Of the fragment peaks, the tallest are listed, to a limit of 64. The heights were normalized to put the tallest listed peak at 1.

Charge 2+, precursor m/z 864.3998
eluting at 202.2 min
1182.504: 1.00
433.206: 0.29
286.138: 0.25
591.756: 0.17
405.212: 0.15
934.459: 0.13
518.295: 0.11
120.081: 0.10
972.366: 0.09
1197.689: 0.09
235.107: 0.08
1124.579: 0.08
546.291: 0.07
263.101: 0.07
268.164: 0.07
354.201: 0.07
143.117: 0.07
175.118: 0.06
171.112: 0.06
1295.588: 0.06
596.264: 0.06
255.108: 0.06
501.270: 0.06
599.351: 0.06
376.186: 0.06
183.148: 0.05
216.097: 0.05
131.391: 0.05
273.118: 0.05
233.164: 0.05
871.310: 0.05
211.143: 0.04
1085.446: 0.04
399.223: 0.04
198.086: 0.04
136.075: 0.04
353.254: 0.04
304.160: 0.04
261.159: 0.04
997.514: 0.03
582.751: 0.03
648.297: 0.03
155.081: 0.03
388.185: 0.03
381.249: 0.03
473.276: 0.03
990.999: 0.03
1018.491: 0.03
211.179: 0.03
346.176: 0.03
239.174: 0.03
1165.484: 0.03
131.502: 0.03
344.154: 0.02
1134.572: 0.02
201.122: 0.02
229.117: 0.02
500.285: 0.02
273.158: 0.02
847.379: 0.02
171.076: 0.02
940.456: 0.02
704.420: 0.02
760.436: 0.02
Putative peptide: GIDFLPLTC(cam)DYEER
Est. probability: 0.99
Molecular formula: C76H114N18O26S
Backbone bonds with an ion: 10 of 13
Observed mass: 1726.785 Da
Termini: one end was not made by the enzyme
Stretches of unproven order: G1-I2, T8-D10
What each peak is: 120.081 -> imm F, 136.075 -> imm Y, 143.117 -> a2, 171.112 -> b2, 175.118 -> y1, 183.148 -> LP-CO internal, 201.122 -> ID-CO internal, 211.143 -> LP internal, 229.117 -> ID internal, 233.164 -> FL-CO internal, 235.107 -> DF-CO internal, 261.159 -> FL internal, 263.101 -> DF internal, 286.138 -> b3, 304.160 -> y2, 376.186 -> IDF internal, 405.212 -> a4, 433.206 -> b4, 518.295 -> a5, 546.291 -> b5, 582.751 -> y9-H2O(2+), 591.756 -> y9(2+), 596.264 -> y4, 648.297 -> y10(2+), 972.366 -> y7, 1085.446 -> y8, 1165.484 -> y9-NH3, 1182.504 -> y9, 1295.588 -> b11

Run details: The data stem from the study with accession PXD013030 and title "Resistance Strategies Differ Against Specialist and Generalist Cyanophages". Sample conditions: organism: Synechococcus; treatment: cyanophage infection. Peptides were generated by digestion with trypsin. Instrument: Q Exactive, HCD.